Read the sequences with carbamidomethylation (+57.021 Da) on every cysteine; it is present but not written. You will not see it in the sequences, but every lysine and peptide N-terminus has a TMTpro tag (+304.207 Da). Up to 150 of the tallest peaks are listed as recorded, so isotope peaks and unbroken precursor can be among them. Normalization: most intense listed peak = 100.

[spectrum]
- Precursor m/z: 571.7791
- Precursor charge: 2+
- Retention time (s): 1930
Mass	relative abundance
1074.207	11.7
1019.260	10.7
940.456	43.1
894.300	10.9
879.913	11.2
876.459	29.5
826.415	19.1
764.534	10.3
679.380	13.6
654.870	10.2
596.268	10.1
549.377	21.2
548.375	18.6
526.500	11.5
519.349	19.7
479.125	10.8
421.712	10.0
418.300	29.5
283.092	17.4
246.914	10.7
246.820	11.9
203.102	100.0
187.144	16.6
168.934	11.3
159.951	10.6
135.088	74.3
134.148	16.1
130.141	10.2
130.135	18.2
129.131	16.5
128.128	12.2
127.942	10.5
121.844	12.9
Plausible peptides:
* ITCM(+15.99)NPS | 0.99
Matched intensity: 50%
Bonds covered: 5 of 6
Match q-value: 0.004
Source protein: Versican core protein (Vcan, Q62059)
Protein's organism: Mus musculus
Peptide ends: one end was not made by the enzyme
Ion assignments: 203.102 is y2, 418.300 is b1, 519.349 is b2, 679.380 is b3, 826.415 is b4, 940.456 is b5, 876.459 is b5-CH4SO, 128.128 is reporter, 129.131 is reporter, 130.135 is reporter, 130.141 is reporter, 134.148 is reporter

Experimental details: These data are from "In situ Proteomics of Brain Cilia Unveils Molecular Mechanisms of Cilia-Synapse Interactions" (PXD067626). The biological source of the sample is Mus musculus. The sample: extract: streptavidin-enriched biotinylated proteins; fraction: fraction 12. Digested with trypsin. The fragmentation method was HCD.